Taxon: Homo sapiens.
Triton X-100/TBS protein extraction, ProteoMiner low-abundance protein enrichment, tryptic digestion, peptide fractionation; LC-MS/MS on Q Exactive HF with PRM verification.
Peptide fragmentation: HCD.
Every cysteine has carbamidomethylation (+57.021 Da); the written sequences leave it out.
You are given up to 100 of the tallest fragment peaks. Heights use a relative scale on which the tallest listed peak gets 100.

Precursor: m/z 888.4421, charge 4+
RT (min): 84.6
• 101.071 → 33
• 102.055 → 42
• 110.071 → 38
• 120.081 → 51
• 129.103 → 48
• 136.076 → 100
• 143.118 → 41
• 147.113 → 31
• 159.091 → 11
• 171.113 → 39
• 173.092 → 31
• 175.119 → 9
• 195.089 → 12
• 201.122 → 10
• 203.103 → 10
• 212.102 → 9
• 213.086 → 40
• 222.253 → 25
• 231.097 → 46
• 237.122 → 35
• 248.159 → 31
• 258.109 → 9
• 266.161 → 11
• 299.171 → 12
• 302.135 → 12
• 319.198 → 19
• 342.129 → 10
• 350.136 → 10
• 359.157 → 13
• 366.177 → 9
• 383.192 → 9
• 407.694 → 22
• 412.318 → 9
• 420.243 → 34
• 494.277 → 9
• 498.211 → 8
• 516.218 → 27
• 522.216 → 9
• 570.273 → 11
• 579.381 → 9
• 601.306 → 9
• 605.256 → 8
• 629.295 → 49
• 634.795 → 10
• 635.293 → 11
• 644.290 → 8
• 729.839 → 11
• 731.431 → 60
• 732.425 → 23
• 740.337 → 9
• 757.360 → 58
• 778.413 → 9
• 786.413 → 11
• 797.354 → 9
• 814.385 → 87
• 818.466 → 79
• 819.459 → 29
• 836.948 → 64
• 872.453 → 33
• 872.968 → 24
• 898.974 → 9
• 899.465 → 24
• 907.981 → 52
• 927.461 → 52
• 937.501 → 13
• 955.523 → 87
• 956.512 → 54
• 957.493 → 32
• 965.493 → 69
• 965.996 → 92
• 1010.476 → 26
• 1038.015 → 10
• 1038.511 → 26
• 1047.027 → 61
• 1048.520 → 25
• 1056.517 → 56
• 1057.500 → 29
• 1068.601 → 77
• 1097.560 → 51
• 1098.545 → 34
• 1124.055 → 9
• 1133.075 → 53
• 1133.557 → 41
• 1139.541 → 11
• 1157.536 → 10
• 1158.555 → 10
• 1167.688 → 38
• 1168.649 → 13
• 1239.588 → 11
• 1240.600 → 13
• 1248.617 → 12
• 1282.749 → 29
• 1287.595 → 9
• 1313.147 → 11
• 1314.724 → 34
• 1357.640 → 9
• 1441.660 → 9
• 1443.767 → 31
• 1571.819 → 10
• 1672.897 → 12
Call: GHGTYLQGLETEATYDAATQEFVIHSPTLTATK - very strong
Formula: C157H240N40O54
Calculated mass: 3549.7264 Da
Mass error: +3.6 ppm
Bonds covered: 27 of 32
Protein's organism: Homo sapiens
Observed mass: 3549.739 Da
Residues whose order the peaks leave open: G1-H2, G3-Y5, P27-L29
Assignments: 136.076 (imm. Y) | 965.996 (y18++ isotope) | 814.385 (b8) | 955.523 (y9) | 818.466 (y8) | 1068.601 (y10) | 965.493 (y18++) | 836.948 (y15++) | 1047.027 (y19++) | 731.431 (y7) | 757.360 (b7) | 1056.517 (b10) | 956.512 (y18-H2O++) | 1133.075 (y21++) | 927.461 (b9) | 907.981 (y17++) | 1097.560 (y20++) | 120.081 (imm. F) | 629.295 (b6) | 129.103 (y1-H2O) | 231.097 (internal ET) | 102.055 (imm. E) | 143.118 (internal GL-CO) | 213.086 (internal ET-H2O) | 171.113 (internal GL) | 1167.688 (y11) | 110.071 (imm. H) | 1314.724 (y12) | 420.243 (y4) | 872.453 (y16++) | 101.071 (imm. Q) | 1443.767 (y13) | 173.092 (internal AT) | 248.159 (y2) | 147.113 (y1) | 516.218 (b5) | 1038.511 (b10-H2O) | 899.465 (y17-NH3++) | 407.694 (b8++) | 319.198 (y3) | 359.157 (internal TQE) | 937.501 (y9-H2O) | 299.171 (internal LQG) | 195.089 (b2) | 1672.897 (y15) | 302.135 (internal TEA) | 786.413 (y14++) | 635.293 (b12-NH3++) | 1139.541 (b11-H2O) | 570.273 (b11-H2O++) | 1239.588 (y23-NH3++) | 729.839 (b14++) | 634.795 (b12-H2O++) | 1571.819 (y14) | 203.103 (internal ET-CO) | 1157.536 (b11) | 1038.015 (y19-H2O++) | 350.136 (internal YDA) | 898.974 (y17-H2O++) | 1124.055 (y21-H2O++) | 601.306 (a6) | 1357.640 (b13) | 797.354 (b8-NH3) | 1441.660 (b14-NH3) | 740.337 (b7-NH3) | 258.109 (internal QE) | 498.211 (b5-H2O)